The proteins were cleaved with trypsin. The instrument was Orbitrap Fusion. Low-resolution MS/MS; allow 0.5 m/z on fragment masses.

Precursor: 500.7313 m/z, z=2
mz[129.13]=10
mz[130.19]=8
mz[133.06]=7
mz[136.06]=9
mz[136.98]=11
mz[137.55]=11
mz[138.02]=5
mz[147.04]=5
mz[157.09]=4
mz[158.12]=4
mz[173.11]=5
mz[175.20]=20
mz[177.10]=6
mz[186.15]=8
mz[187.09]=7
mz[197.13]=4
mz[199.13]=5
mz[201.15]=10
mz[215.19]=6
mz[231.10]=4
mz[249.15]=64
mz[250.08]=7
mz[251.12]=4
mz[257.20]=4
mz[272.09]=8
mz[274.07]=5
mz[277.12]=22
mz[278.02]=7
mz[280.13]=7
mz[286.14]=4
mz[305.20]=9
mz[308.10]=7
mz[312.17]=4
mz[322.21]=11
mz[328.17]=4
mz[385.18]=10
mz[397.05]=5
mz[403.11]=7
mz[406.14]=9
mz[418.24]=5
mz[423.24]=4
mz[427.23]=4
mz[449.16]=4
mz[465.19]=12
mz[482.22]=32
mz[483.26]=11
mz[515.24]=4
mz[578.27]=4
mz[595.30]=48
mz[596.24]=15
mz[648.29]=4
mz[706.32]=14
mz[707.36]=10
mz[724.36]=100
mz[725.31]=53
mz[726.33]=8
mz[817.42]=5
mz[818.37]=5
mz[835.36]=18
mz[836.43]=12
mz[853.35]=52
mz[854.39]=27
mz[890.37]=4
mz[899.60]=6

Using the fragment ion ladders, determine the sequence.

For precursor m/z 500.7313 and charge 2+: neutral mass 999.448 Da.

y series read C-terminus first; origin at water plus a proton (19.018):
y1 175.20: +156.18 = R
y2 322.21: +147.01 = F
y3 482.22: +160.01 = C(+57.02)
y4 595.30: +113.08 = L/I
y5 724.36: +129.06 = E
y6 853.35: +128.99 = E
What is left from the last y ion to MH+: 147.11 = F

For the b series, read from the N-terminus and start from a proton (1.007):
b2 277.12: +276.11 = possibly E + F, or E + M(+15.99), or L/I + Y
b3 406.14: +129.02 = E

The peptide in the match is FEELC(cam)FR, at 999.448 Da by calculation. The masses do not tell L from I, so that choice is not read from the ladders.

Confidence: firm, 99%
Annotated peaks: 157.09 -> y1-H2O; 158.12 -> y1-NH3; 175.20 -> y1; 249.15 -> a2; 277.12 -> b2; 305.20 -> y2-NH3; 322.21 -> y2; 406.14 -> b3; 427.23 -> y6^2; 465.19 -> y3-NH3; 482.22 -> y3; 483.26 -> y3 M+1; 578.27 -> y4-NH3; 595.30 -> y4; 596.24 -> y4 M+1; 706.32 -> y5-H2O; 724.36 -> y5; 725.31 -> y5 M+1; 835.36 -> y6-H2O; 836.43 -> y6-H2O M+1; 853.35 -> y6; 854.39 -> y6 M+1